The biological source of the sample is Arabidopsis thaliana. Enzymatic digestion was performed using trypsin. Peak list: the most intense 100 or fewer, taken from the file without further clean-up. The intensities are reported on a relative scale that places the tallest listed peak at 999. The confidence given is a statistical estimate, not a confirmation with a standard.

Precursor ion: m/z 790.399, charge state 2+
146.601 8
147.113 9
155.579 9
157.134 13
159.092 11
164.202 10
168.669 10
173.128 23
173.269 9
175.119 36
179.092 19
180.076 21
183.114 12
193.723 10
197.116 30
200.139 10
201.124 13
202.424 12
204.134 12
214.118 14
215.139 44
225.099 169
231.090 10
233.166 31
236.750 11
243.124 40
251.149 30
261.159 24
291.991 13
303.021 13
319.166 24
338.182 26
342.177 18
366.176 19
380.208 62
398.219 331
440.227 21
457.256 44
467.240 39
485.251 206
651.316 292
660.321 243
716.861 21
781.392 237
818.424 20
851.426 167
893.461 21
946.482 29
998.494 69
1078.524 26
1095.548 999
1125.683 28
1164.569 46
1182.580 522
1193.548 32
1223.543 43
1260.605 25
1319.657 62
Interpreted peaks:
m/z 175.12: y_1
m/z 225.10: internal-HS
m/z 233.17: a_2
m/z 251.15: internal-LH
m/z 261.16: b_2
m/z 338.18: y_2
m/z 380.21: b_3-H2O
m/z 398.22: b_3
m/z 457.26: a_4
m/z 467.24: b_4-H2O
m/z 485.25: b_4
m/z 651.32: y_11-H2O(2+)
m/z 660.32: y_11(2+)
m/z 716.86: y_12(2+)
m/z 781.39: precursor-H2O(2+)
m/z 851.43: y_7
m/z 998.49: y_8
m/z 1078.52: y_9-NH3
m/z 1095.55: y_9
m/z 1164.57: y_10-H2O
m/z 1182.58: y_10
Proposed sequence: FLHSPFPSSEIYR - very high, 99%
Molecular formula: C75H106N18O20
Calculated monoisotopic mass: 1578.7831 Da
Explained intensity: 83%
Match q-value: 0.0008
Neutral mass: 1578.783 Da
Specificity: one end was not made by the enzyme